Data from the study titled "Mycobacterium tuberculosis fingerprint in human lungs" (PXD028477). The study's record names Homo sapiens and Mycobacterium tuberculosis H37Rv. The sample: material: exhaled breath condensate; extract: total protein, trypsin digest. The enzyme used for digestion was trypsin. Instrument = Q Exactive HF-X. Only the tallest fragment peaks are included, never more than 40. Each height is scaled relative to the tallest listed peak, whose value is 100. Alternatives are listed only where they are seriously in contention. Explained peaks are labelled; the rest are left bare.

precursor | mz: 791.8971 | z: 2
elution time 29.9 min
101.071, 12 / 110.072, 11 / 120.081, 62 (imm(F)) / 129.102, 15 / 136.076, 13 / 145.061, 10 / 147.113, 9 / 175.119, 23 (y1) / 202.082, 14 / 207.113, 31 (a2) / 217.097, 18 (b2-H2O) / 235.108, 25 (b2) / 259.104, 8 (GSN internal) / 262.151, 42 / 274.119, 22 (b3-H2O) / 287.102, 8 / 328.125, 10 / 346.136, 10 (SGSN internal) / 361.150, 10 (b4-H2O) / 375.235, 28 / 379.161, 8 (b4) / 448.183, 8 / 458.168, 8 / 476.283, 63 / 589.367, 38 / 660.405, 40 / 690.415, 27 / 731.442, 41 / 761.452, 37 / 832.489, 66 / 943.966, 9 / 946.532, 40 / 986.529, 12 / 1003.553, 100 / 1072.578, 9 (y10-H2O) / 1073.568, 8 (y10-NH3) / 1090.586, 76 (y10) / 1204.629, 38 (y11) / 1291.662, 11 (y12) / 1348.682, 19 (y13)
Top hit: FSGSNGALLVFADER
Estimated probability: 90%
Formula: C70H107N19O23
Calculated mass: 1581.7787 Da
Bond coverage: 5 of 14
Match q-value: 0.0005
From protein: Probable cytoplasmic peptidase PepQ (pepQ, I6YDN6)
Species: Mycobacterium tuberculosis
Neutral mass: 1581.780 Da
Termini: one end was not made by the enzyme
Order taken from the database: F1-S2, G6-E14